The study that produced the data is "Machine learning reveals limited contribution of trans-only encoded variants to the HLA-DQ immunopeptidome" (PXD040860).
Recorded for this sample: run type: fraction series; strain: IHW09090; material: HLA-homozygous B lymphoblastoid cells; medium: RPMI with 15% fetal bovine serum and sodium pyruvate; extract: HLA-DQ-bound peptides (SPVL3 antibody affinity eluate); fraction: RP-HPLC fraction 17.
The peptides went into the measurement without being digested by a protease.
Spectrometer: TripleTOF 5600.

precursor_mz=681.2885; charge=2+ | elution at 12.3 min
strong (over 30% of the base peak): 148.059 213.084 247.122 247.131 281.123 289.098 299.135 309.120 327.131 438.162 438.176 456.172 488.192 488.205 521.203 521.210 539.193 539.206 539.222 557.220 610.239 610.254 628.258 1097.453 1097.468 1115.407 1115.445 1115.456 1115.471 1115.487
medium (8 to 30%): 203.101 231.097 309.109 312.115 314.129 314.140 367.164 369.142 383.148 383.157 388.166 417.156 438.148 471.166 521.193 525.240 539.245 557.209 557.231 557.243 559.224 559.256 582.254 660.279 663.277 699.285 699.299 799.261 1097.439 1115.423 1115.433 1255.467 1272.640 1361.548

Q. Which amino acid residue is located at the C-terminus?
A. That is glutamate (E).

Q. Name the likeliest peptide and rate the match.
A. (pyro)-QNTETAAQCNAVE
Conf.: confident

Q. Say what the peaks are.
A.
  148.059 y1
  247.131 y2
  663.277 y6
  327.131 b3
  456.172 b4
  557.220 b5
  628.258 b6
  699.299 b7
  1115.445 b11
  309.120 b3-H2O
  438.162 b4-H2O
  539.206 b5-H2O
  610.254 b6-H2O
  1097.439 b11-H2O
  299.135 a3
  289.098 internal-CNA
  388.166 internal-CNAV
  417.156 internal-AQCN